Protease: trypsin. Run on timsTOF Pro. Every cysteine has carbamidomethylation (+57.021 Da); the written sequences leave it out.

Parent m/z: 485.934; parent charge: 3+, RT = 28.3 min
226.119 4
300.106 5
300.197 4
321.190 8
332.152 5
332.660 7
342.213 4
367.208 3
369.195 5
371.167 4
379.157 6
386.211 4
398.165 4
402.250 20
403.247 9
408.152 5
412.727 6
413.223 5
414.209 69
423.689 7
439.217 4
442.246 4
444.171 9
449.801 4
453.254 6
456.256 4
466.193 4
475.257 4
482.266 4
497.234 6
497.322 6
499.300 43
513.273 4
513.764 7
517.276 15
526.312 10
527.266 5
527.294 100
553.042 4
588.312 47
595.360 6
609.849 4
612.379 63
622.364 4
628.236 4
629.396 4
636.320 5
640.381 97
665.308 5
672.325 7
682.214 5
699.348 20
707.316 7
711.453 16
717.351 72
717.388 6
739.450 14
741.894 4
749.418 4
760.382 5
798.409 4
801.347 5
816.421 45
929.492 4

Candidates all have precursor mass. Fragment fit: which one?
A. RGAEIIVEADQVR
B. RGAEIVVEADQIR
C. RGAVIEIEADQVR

A, which is RGAEIIVEADQVR.

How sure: very strong
Explained peaks:
y3 402.250
b4 414.209
internal-EADQ 444.171
y8-H2O++ 456.256
a5 499.300
y4 517.276
b5 527.294
y5 588.312
b6-H2O 622.364
b6 640.381
y6-H2O 699.348
a7 711.453
y6 717.351
b7 739.450
y7-H2O 798.409
y7 816.421
y8 929.492